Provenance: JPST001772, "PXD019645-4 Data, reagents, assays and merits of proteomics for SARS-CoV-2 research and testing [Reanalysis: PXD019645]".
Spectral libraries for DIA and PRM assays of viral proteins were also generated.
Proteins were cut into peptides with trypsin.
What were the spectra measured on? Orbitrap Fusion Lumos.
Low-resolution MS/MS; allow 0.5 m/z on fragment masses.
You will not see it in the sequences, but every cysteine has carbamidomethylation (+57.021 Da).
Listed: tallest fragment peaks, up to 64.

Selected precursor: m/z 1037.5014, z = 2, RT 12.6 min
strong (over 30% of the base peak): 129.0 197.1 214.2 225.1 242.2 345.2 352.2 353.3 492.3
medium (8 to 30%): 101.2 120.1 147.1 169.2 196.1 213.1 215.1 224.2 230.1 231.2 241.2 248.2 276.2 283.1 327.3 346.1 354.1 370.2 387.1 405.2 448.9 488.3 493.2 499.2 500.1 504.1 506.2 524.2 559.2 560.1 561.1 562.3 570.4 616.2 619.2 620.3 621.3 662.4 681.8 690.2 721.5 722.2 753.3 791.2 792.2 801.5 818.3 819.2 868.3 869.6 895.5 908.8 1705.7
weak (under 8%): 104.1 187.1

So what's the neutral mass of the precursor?
2072.988 Da, from (m/z − 1.00728) × 2.

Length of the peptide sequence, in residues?
It contains 17 residues.

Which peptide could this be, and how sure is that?
QIQFADDMQEFTKFPTK
Estimated probability: 0.99

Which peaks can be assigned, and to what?
a2+ = 214.2; b3-NH3+ = 353.3; y3+ = 345.2; y1-H2O+ = 129.0; b3-H2O+ = 352.2; b2+ = 242.2; b2-NH3+ = 225.1; y4+ = 492.3; y2+ = 248.2; y2-NH3+ = 231.2; y1+ = 147.1; y5+ = 620.3; b3+ = 370.2; y2-H2O+ = 230.1; b3-NH3+ iso1 = 354.1; b4-H2O+ = 499.2; b2-H2O+ = 224.2; y7+ = 868.3; imm. F = 120.1; y6+ = 721.5; y4+ iso1 = 493.2; a1+ = 101.2; b5-H2O+ = 570.4; y5+ iso1 = 621.3; b7+ = 818.3; imm. M = 104.1

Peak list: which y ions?
y1, y2, y3, y4, y5, y6 and y7.

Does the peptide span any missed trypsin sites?
Count: 1. Location: after K13.

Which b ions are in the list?
b2, b3 and b7.